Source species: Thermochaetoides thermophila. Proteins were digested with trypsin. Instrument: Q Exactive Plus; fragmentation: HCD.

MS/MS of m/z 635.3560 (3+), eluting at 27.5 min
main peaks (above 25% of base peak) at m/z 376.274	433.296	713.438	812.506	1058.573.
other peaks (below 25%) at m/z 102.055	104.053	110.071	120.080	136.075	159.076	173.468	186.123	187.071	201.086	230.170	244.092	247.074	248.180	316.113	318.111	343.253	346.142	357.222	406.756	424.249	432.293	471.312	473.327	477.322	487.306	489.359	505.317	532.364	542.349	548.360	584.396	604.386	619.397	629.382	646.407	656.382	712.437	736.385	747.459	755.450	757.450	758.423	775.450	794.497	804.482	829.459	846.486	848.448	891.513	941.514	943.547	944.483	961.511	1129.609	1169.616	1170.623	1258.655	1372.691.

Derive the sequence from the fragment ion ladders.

The precursor sits at m/z 635.3560 with charge 3+, so the neutral mass is 1903.046 Da.

y ions: C-terminus first, starting mass water plus a proton (19.018):
y1 376.274: +357.256 = K(+229.16)
y2 433.296: +57.022 = G
y3 532.364: +99.068 = V
y4 646.407: +114.043 = N
y5 775.450: +129.043 = E
y6 846.486: +71.036 = A
y7 961.511: +115.025 = D
Remainder from the last y ion to MH+: 942.54 = residues not identified by this step

b ladder (N-terminus first), start = proton (1.007):
b1 343.253: +342.246 = L/I with the terminal +229.16
b2 471.312: +128.059 = Q
b3 584.396: +113.084 = L/I
b4 713.438: +129.042 = E
b5 812.506: +99.068 = V
b6 943.547: +131.041 = M
b7 1058.573: +115.026 = D
b8 1129.609: +71.036 = A
b9 1258.655: +129.046 = E
b10 1372.691: +114.036 = N
Whole peptide (MH+, less water) minus the last b ion: 513.35 = perhaps K(+229.16) + R (order unknown)

Assigned peptide [+229.1629]-IQLEVMDAENVGK[+229.1629], theoretical mass 1903.049 Da. The masses do not tell L from I, so that choice is not read from the ladders.

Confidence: 99%
Annotated peaks:
433.296,y2
713.438,b4
812.506,b5
376.274,y1
1058.573,b7
532.364,y3
646.407,y4
584.396,b3
230.170,cleaved tag
943.547,b6
471.312,b2
1129.609,b8
104.053,M immonium
247.074,int. MD
629.382,y4-NH3
775.450,y5
346.142,int. VMD
1258.655,b9
758.423,y5-NH3
201.086,int. AE
187.071,int. DA
343.253,b1
102.055,E immonium
961.511,y7
944.483,y7-NH3
318.111,int. MDA
846.486,y6
1372.691,b10
159.076,int. DA-CO
794.497,b5-H2O
829.459,y6-NH3
244.092,int. EN
316.113,int. DAE
Likely interfering peptide: [+229.1629]-SGIFLGSYDEVEK[+229.1629]/3 at m/z 634.68, with b3 487.306, y2 505.317, y3 604.386, b5 747.459, b6 804.482, y5 848.448, b7 891.513